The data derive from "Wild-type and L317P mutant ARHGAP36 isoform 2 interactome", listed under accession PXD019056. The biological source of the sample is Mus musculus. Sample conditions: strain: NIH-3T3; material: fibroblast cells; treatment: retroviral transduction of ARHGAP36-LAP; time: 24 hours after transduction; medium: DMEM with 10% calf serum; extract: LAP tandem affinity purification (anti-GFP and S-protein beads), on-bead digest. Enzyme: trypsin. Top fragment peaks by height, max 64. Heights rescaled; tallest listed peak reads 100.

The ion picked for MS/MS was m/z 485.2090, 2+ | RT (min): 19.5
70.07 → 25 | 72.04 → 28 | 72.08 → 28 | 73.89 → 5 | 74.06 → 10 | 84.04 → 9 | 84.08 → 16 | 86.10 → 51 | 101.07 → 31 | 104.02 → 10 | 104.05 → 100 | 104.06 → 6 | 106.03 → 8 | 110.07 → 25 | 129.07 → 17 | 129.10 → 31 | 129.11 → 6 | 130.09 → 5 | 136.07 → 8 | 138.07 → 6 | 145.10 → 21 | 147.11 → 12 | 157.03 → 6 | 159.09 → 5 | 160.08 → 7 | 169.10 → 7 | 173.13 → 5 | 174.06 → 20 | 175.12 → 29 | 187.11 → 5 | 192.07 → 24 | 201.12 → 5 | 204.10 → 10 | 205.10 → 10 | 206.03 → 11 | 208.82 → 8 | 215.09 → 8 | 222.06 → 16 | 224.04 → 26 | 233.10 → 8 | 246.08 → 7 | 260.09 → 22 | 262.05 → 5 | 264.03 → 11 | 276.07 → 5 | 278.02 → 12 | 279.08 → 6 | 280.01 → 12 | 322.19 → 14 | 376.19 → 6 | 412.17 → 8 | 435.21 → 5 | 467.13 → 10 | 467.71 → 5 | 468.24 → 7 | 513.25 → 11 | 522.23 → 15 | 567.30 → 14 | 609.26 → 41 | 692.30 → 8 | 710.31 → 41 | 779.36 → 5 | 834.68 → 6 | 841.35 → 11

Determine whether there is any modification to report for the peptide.
None to report.

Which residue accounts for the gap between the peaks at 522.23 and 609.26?
The peaks are 87.03 apart, matching serine (S) with residue mass 87.03.

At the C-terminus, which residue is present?
Arginine, i.e. R.

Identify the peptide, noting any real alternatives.
GAMTSSMER (firm)

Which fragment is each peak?
74.06: immonium T
84.04: immonium E-H2O
101.07: a2
104.05: immonium M
129.07: b2
129.11: immonium R
175.12: y1
412.17: y7-H2O^2+
435.21: y3
522.23: y4
609.26: y5
692.30: y6-H2O
710.31: y6
841.35: y7

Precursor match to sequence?
The calculated m/z equals 485.2101; accordingly, the error equals -2.2 ppm.

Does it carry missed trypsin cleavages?
There are none.